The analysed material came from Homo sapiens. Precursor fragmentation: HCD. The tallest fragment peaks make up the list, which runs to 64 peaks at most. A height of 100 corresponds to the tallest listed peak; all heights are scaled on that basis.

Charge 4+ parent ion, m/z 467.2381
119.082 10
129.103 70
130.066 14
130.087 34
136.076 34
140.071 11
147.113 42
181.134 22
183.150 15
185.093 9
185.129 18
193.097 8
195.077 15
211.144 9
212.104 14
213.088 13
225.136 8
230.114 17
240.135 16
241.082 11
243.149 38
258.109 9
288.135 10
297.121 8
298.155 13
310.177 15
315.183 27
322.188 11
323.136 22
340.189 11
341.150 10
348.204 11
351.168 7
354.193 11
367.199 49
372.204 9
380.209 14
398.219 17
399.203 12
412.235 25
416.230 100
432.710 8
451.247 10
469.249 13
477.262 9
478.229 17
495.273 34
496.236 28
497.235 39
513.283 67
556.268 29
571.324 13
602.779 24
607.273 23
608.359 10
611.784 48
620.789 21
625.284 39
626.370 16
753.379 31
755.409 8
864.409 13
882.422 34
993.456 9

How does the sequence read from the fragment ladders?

The precursor has m/z 467.2381 and charge 4+, which gives a neutral mass of 1864.923 Da.

We read the y series from the C-terminus, starting from water plus a proton (19.018):
y1 147.113: +128.095 = K
y2 310.177: +163.064 = Y
y3 367.199: +57.022 = G
y5 625.284: +258.085 = a mass that would fit E + E
y6 753.379: +128.095 = K
y7 882.422: +129.043 = E
MH+ exceeds the last y ion by 983.51, corresponding to residues not identified by this step

b-ion series, N-terminus onward, starting at 1.007 (a proton):
b2 315.183: +314.176 = perhaps K + W (order unknown)
b3 416.230: +101.047 = T
b4 513.283: +97.053 = P
b5 626.370: +113.087 = L/I
b6 755.409: +129.039 = E

From b 755.409, y 882.422 and the neutral mass: 229.11 = perhaps Q + T (order unknown)

Reading, N- to C-terminus: [gap 314.176]TPLE[gap 229.11]EK[gap 258.085]GYK (unresolved stretches are given as masses). Read L as L or I.

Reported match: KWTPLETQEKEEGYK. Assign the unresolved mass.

- KW: calculated 314.174, observed 314.176
- TQ: calculated 229.106, observed 229.11
- EE: calculated 258.085, observed 258.085
Whole peptide: calculated 1864.921 Da, measured 1864.923.

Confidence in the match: 99%
Peak assignments: y1 at 147.11 | y2 at 310.18 | y3 at 367.20 | y5 at 625.28 | y6 at 753.38 | y7 at 882.42 | y9^2 at 556.27 | y10^2 at 620.79 | b2 at 315.18 | b3 at 416.23 | b4 at 513.28 | b5 at 626.37 | b6 at 755.41 | y1-H2O at 129.10 | y1-NH3 at 130.09 | y4-H2O at 478.23 | y5-H2O at 607.27 | y7-H2O at 864.41 | y7-H2O^2 at 432.71 | y8-NH3 at 993.46 | y8-NH3^2 at 497.24 | y10-H2O^2 at 611.78 | b2-NH3 at 298.16 | b3-H2O at 398.22 | b3-NH3 at 399.20 | b4-H2O at 495.27 | b5-H2O at 608.36 | int. PL-CO at 183.15 | int. PL at 211.14 | int. TQ-H2O at 212.10 | int. TQ at 230.11 | int. QE at 258.11 | int. WT at 288.14 | int. PLE at 340.19 | Y immonium at 136.08